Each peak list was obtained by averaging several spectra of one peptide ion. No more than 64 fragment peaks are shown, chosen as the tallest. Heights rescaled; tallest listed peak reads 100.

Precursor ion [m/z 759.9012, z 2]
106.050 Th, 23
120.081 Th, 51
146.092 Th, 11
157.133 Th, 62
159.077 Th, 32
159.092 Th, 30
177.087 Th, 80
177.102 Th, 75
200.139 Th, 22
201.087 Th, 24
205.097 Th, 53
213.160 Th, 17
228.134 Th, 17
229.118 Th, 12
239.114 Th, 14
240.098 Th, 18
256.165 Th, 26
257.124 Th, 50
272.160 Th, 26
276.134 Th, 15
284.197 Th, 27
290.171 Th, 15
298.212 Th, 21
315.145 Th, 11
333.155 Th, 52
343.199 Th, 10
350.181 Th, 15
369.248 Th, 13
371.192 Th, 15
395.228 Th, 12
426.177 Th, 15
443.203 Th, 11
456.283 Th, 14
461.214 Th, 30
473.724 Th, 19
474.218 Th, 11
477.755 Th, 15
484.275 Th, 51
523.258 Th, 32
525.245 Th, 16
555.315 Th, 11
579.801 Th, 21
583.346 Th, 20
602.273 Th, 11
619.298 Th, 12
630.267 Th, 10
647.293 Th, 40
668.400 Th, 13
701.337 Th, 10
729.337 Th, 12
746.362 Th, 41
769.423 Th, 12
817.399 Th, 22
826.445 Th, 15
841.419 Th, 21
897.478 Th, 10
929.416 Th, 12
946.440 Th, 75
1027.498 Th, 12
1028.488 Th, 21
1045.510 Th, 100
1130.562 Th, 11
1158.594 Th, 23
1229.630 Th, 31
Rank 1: GFQQWVAEVLALAS, very strong
Mods: none; Elemental formula: C71H107N17O20; Calculated mass: 1517.7878 Da; Protein: Non-specific ribonucleoside hydrolase RihC (rihC, P22564); Protein positions: 291-304; Order taken from the database: G1-F2
Peak assignments: 106.050 is y1, 120.081 is Imm-F, 159.077 is y2-H2O, 159.092 is Imm-W, 177.087 is y2, 177.102 is a2, 201.087 is internal AE, 205.097 is b2, 213.160 is internal VL, 229.118 is internal EV, 256.165 is internal ALA, 257.124 is internal QQ, 272.160 is y3-H2O, 276.134 is internal FQ, 284.197 is internal VLA, 290.171 is y3, 298.212 is internal LAL, 315.145 is b3-H2O, 333.155 is b3, 343.199 is y4-H2O, 369.248 is internal LALA, 443.203 is b4-H2O, 456.283 is y5-H2O, 461.214 is b4, 619.298 is a5, 630.267 is b5-NH3, 647.293 is b5, 729.337 is b6-NH3, 746.362 is b6, 817.399 is b7, 929.416 is b8-NH3, 946.440 is b8, 1027.498 is b9-H2O, 1028.488 is b9-NH3, 1045.510 is b9, 1158.594 is b10, 1229.630 is b11

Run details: Species: Escherichia coli. Spectra were acquired by HCD fragmentation.